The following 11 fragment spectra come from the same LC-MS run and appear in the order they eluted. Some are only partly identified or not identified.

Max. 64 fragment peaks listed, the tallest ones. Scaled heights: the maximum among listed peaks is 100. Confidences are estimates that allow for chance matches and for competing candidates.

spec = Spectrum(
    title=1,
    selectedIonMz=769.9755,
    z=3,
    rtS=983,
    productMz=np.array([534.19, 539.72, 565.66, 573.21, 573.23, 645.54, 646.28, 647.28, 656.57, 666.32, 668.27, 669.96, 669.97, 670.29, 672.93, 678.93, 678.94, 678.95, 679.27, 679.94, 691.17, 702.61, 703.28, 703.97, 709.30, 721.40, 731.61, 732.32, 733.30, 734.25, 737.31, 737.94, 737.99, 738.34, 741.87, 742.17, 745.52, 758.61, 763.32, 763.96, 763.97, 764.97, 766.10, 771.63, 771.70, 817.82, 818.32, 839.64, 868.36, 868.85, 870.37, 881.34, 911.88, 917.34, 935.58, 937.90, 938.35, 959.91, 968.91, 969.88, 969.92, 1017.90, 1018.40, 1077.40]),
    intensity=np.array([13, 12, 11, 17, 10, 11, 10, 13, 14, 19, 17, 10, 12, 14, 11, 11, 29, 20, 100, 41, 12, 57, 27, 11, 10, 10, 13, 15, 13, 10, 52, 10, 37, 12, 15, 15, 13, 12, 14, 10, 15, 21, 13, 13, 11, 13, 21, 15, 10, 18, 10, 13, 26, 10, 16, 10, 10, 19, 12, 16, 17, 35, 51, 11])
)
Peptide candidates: no reliable match

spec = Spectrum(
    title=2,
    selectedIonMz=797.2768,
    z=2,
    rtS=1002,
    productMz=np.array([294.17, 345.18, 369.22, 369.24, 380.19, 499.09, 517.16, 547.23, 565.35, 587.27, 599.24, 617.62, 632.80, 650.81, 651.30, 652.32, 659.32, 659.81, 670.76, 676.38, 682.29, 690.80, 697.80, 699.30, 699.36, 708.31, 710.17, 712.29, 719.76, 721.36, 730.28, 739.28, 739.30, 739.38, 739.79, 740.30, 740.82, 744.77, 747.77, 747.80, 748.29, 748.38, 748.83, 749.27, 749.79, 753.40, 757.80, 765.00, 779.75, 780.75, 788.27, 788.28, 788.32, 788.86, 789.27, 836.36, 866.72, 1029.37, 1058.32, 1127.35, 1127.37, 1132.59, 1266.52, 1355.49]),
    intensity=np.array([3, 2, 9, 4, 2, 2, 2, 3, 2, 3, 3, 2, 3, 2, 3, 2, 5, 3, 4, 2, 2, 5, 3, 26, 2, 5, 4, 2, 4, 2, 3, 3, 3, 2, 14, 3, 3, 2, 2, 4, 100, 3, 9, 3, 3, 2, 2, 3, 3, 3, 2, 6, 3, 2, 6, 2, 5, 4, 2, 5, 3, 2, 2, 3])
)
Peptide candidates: unknown

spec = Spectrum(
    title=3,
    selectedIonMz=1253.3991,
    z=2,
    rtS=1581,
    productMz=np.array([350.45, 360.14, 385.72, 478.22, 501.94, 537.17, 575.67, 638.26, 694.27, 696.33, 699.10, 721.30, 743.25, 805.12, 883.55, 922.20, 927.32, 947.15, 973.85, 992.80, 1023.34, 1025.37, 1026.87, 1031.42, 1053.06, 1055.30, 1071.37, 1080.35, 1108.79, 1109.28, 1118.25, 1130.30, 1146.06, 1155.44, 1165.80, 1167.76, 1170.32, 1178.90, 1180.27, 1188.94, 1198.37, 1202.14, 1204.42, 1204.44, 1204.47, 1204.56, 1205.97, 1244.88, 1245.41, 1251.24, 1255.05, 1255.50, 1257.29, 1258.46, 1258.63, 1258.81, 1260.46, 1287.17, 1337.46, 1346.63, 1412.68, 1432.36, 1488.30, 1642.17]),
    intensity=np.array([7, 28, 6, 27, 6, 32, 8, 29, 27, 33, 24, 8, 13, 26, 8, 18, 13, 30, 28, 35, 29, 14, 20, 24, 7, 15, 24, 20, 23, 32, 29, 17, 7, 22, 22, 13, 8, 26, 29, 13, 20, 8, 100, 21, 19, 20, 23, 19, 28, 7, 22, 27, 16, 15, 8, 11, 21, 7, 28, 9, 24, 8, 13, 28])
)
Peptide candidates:
#1 YAEIS(ph)S(ph)DEDNDS(ph)DEAFESSR [35%]
#2 Y(ph)AEIS(ph)SDEDNDS(ph)DEAFESSR [5%]
The site of the modification is ambiguous.
Fragment matches (first sequence): [(478.22, "y(4)"), (696.33, "y(6)"), (1055.30, "b(8)"), (1170.32, "b(9)"), (1204.42, "p-H3PO4^2+"), (1244.88, "p-NH3^2+")]

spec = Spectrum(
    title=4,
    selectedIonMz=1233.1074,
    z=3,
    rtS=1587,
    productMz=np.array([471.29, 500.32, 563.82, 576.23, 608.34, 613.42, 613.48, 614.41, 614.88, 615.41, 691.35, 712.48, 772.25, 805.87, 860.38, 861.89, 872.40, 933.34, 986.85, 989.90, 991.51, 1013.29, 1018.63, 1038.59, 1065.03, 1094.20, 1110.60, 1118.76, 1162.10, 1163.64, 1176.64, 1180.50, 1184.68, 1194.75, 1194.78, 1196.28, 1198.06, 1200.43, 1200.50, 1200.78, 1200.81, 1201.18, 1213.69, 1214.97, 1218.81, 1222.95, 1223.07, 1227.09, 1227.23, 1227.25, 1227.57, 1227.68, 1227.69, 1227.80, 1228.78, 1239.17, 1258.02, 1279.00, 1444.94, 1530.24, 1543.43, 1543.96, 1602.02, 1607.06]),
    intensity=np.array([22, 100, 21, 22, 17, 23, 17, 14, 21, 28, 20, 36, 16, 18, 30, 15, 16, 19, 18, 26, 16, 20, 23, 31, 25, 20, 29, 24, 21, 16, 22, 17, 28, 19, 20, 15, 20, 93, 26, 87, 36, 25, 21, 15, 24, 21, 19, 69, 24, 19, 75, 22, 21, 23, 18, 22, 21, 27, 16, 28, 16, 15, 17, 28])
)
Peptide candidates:
#1 EVEEDS(ph)EDEEM(ox)S(ph)EDEEDDS(ph)SGEEVVIPQKK [40%]
Fragment matches: [(500.32, "y(4)"), (563.82, "y(10)^2+"), (712.48, "y(6)"), (805.87, "y(14)^2+"), (861.89, "y(15)-NH3^2+"), (1013.29, "b(8)"), (1200.43, "p-H3PO4^3+"), (1213.69, "y(11)"), (1227.09, "p-H2O^3+")]

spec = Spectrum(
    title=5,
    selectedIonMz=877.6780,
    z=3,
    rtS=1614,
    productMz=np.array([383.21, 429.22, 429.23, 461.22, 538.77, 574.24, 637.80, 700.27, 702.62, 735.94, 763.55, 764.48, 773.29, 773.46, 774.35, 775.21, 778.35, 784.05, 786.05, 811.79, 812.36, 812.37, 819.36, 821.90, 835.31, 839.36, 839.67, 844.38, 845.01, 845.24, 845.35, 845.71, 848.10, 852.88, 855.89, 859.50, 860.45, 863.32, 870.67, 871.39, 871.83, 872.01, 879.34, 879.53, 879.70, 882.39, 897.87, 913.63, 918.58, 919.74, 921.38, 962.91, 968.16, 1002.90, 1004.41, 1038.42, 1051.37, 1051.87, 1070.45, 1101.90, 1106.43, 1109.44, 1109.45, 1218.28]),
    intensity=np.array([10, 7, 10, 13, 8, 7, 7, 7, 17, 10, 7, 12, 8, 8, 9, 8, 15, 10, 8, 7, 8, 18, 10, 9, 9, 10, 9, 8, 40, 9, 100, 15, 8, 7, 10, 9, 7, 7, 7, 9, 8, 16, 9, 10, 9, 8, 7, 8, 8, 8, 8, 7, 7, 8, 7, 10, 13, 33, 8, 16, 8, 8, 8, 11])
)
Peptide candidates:
#1 DSLITPHVS(ph)RS(ph)ST(ph)PRES(ph)PC(cam)GK [10%]
#2 DSLITPHVSRS(ph)S(ph)T(ph)PRES(ph)PC(cam)GK [10%]
#3 DSLITPHVS(ph)RSS(ph)T(ph)PRES(ph)PC(cam)GK [10%]
#4 DSLITPHVS(ph)RS(ph)S(ph)TPRES(ph)PC(cam)GK [5%]
The site of the modification is ambiguous.
Fragment matches (first sequence): [(429.23, "b(4)"), (461.22, "y(4)"), (845.01, "p-H3PO4^3+"), (845.35, "p-H3PO4^3+ M+1"), (872.01, "p-NH3^3+"), (1051.37, "y(16)^2+"), (1101.90, "y(17)^2+"), (1109.45, "y(18)-H3PO4^2+")]

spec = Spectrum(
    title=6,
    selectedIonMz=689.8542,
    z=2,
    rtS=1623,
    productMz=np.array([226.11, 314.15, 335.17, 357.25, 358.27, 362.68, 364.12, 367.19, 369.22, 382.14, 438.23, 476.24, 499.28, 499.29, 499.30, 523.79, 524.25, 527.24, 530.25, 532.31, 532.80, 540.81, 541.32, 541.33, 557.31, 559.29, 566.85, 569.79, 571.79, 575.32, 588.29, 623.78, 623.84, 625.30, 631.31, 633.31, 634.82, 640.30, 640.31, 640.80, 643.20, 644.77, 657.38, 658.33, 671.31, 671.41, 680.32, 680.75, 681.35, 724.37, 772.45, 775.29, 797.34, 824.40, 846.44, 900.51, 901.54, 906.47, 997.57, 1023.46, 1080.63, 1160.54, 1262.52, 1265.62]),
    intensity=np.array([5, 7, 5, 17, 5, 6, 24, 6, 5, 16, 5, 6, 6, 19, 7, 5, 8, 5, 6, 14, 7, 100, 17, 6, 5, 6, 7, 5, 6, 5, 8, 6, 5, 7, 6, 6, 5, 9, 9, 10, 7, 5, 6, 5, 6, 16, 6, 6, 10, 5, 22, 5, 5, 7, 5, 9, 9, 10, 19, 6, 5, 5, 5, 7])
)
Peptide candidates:
#1 IST(ph)PQTNTVPIK [85%]
#2 IS(ph)TPQTNTVPIK [10%]
The site of the modification is ambiguous.
Calculated monoisotopic mass: 1377.6905 Da
Fragment matches (first sequence): [(357.25, "y(3)"), (364.12, "b(3)-H2O"), (382.14, "b(3)"), (499.29, "y(9)^2+"), (540.81, "y(10)-H3PO4^2+"), (633.31, "y(11)^2+"), (671.41, "y(6)"), (724.37, "b(7)-H3PO4"), (772.45, "y(7)"), (900.51, "y(8)"), (997.57, "y(9)"), (1080.63, "y(10)-H3PO4"), (1265.62, "y(11)")]

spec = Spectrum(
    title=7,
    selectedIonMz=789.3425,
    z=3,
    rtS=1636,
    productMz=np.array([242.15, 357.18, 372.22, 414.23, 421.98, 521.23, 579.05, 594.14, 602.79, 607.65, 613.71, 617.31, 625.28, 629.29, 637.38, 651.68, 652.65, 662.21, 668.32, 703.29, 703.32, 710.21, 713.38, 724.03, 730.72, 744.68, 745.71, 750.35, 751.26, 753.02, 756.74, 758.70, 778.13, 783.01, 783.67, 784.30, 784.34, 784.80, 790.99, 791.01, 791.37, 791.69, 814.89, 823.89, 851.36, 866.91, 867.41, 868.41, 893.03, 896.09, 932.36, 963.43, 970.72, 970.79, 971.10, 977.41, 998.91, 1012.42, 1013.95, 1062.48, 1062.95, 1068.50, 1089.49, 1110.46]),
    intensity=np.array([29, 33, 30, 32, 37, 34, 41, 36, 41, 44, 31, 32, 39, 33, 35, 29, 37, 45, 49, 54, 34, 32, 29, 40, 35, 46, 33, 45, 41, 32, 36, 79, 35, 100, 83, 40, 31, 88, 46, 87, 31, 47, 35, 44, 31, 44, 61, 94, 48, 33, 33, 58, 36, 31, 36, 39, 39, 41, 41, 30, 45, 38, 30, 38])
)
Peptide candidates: unidentified

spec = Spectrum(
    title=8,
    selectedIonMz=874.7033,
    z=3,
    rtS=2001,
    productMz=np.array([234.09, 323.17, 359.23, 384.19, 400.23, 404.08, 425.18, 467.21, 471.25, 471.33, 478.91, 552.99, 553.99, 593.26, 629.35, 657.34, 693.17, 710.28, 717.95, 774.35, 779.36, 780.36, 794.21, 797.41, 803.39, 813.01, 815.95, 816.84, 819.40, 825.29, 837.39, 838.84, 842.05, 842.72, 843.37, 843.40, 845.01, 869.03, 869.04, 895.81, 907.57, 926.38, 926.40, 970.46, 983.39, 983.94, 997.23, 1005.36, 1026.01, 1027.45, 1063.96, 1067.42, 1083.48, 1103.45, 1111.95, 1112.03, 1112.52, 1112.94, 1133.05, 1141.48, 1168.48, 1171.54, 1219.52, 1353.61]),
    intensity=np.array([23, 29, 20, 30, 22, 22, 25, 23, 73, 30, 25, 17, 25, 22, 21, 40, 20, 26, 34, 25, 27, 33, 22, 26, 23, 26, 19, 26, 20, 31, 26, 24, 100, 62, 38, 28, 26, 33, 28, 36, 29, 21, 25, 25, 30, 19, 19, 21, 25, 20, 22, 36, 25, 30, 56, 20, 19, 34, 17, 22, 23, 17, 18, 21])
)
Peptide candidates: none found

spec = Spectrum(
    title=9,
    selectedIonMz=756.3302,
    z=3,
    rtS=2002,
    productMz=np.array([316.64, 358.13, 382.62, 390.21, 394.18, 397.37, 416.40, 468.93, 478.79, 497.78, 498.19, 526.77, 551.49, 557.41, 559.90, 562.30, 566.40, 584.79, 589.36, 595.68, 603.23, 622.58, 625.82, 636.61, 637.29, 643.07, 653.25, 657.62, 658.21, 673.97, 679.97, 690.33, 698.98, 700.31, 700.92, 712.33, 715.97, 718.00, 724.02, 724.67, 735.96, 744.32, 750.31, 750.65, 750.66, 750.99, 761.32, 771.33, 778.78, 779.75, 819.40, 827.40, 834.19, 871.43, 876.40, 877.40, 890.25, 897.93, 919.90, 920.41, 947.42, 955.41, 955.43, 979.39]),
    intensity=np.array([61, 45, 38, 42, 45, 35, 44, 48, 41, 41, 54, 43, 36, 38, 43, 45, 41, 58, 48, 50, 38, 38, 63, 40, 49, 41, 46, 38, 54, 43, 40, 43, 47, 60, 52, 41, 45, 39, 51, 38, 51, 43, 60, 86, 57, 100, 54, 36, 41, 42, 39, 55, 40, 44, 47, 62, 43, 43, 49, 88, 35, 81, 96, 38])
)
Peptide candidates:
#1 N(deam)GGQASS(ph)SPNYEGPLHSLQSR [30%]
Fragment matches: [(390.21, "y(3)"), (497.78, "y(9)^2+"), (498.19, "b(6)-H2O"), (562.30, "y(10)^2+"), (679.97, "y(18)^3+"), (698.98, "y(19)^3+"), (750.65, "p-NH3^3+"), (827.40, "y(15)-H3PO4^2+"), (876.40, "y(15)^2+"), (919.90, "y(16)^2+"), (920.41, "y(16)^2+ M+1"), (955.43, "y(17)^2+")]

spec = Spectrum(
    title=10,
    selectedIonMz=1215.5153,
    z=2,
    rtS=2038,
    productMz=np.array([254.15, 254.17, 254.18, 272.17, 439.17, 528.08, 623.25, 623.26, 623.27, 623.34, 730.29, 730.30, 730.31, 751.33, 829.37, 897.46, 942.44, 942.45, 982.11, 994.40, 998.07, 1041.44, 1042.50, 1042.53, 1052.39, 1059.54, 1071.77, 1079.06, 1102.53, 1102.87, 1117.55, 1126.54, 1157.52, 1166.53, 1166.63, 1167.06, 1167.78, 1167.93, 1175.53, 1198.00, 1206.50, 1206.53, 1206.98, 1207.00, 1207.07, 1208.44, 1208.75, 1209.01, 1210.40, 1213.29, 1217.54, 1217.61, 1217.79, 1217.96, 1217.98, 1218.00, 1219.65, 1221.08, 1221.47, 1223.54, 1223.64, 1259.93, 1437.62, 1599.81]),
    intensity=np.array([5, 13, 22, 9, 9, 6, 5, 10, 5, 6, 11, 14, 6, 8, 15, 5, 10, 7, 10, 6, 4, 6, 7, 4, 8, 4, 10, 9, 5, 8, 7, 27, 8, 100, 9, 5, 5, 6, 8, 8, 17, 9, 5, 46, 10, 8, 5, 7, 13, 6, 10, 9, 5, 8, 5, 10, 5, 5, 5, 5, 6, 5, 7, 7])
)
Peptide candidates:
#1 RPPS(ph)PDVIVLS(ph)DNEQPSS(ph)PR [65%]
Fragment matches: [(272.17, "y(2)"), (439.17, "y(3)"), (623.26, "y(5)"), (730.30, "b(6)"), (751.33, "y(6)"), (829.37, "b(7)"), (942.44, "b(8)"), (994.40, "y(8)"), (1166.53, "p-H3PO4^2+"), (1206.50, "p-H2O^2+"), (1207.00, "p-NH3^2+"), (1223.64, "b(11)-H3PO4")]

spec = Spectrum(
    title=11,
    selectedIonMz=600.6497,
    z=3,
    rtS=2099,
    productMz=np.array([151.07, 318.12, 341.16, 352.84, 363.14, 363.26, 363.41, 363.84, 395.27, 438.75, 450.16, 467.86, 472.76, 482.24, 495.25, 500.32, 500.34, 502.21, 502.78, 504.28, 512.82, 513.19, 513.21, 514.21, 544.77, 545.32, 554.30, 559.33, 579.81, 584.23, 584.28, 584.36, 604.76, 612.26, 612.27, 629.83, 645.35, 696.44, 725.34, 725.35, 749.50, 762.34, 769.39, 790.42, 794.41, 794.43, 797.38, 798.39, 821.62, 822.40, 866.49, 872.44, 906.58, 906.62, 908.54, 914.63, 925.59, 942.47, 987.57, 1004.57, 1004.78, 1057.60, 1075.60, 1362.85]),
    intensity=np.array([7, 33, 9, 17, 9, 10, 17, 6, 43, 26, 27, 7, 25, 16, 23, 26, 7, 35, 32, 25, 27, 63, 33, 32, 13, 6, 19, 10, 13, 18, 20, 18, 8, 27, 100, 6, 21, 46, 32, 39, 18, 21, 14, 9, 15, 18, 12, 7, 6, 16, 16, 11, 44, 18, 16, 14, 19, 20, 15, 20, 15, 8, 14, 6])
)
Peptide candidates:
#1 PQDGDVIAPLIT(ph)PQKK [65%]
Fragment matches: [(500.32, "y(4)"), (502.78, "y(8)^2+"), (513.19, "b(5)"), (612.26, "b(6)"), (696.44, "y(6)-H3PO4"), (725.35, "b(7)"), (794.41, "y(6)"), (906.58, "y(8)-H3PO4"), (1004.57, "y(8)"), (1057.60, "y(9)-H2O"), (1075.60, "y(9)")]

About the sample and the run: Species of origin: Homo sapiens. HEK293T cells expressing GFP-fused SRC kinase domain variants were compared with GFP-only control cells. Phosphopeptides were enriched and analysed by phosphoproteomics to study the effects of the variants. The sample: strain: HEK293T; material: cell lysate; extract: TiO2 phosphopeptide enrichment; genotype: GFP only (control). The proteins were cleaved with trypsin.